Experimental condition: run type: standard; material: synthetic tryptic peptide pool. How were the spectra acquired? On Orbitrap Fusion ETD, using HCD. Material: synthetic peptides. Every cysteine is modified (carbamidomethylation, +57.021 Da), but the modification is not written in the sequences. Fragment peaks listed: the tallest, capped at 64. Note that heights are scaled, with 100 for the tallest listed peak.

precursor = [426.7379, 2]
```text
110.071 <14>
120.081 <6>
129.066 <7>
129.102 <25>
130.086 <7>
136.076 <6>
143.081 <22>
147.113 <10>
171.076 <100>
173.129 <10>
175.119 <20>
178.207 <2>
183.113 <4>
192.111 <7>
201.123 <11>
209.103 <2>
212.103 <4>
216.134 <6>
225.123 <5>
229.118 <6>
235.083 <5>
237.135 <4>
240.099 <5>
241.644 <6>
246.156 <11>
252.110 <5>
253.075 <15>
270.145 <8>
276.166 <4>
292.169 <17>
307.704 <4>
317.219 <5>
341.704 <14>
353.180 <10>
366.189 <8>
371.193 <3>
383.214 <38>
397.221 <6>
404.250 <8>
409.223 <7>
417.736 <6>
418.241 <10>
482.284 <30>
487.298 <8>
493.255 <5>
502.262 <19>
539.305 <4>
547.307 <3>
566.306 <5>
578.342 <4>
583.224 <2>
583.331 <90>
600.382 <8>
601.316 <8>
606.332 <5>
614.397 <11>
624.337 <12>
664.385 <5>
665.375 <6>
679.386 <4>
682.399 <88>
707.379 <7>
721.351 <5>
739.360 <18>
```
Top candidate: (ac)-QVTVHAR
Confidence: strong
PTMs: acetylation on the N-terminus; Formula: C36H61N13O11; Error: -0.1 ppm; Share of listed intensity explained: 65%; Backbone bonds with an ion: 6 of 6; Neutral mass: 851.461 Da; Order not fixed by the main ion series: none
Peak annotations: 175.119 -> y1 | 246.156 -> y2 | 383.214 -> y3 | 482.284 -> y4 | 241.644 -> y4++ | 583.331 -> y5 | 292.169 -> y5++ | 682.399 -> y6 | 341.704 -> y6++ | 171.076 -> b1 | 270.145 -> b2 | 371.193 -> b3 | 366.189 -> y3-NH3 | 566.306 -> y5-NH3 | 664.385 -> y6-H2O | 665.375 -> y6-NH3 | 353.180 -> b3-H2O | 143.081 -> a1 | 417.736 -> precursor-H2O++ | 173.129 -> internal VT-CO | 183.113 -> internal VT-H2O | 201.123 -> internal VT | 209.103 -> internal HA | 237.135 -> internal VH | 110.071 -> imm H